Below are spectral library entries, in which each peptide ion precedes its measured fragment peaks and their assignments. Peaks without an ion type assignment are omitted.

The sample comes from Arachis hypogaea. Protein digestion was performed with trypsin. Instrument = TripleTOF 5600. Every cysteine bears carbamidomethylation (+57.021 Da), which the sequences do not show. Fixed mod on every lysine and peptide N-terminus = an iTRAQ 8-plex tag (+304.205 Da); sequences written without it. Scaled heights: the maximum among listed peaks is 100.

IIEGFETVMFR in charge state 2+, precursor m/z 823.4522
(305.159, 2) <y2-NH3>;
(390.298, 2) <a1>;
(418.291, 15) <b1>;
(436.200, 1) <y3-NH3>;
(453.233, 2) <y3>;
(653.349, 3) <y5>;
(660.427, 4) <b3>;
(782.384, 2) <y6>;
(986.487, 4) <y8>;
(1097.533, 1) <y9-H2O>;
(1115.528, 2) <y9>;
(1193.698, 2) <b8>;
(1228.589, 16) <y10>;
(1645.905, 100) <prec>
Match probability: 0.99

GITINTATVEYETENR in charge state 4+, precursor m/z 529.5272
(102.054, 14) <E immonium>;
(136.075, 87) <Y immonium>;
(158.094, 11) <y1-NH3>;
(173.091, 8) <internal TA>;
(173.129, 21) <internal TV-CO>;
(175.119, 25) <y1>;
(198.088, 13) <internal NT-H2O>;
(201.122, 12) <internal TV>;
(216.099, 21) <internal NT>;
(272.137, 17) <y2-NH3>;
(289.163, 39) <y2>;
(362.232, 100) <b1>;
(418.203, 19) <y3>;
(447.319, 20) <a2>;
(475.319, 62) <b2>;
(519.253, 61) <y4>;
(548.372, 8) <a3>;
(558.350, 36) <b3-H2O>;
(576.364, 70) <b3>;
(630.280, 18) <y5-H2O>;
(648.303, 40) <y5>;
(689.446, 24) <b4>;
(803.492, 13) <b5>;
(811.365, 40) <y6>;
(886.534, 11) <b6-H2O>;
(904.543, 8) <b6>;
(922.394, 12) <y7-H2O>;
(940.406, 15) <y7>;
(1039.464, 8) <y8>;
(1058.594, 9) <b8-H2O>;
(1059.599, 14) <b8-NH3>
Match probability: 0.99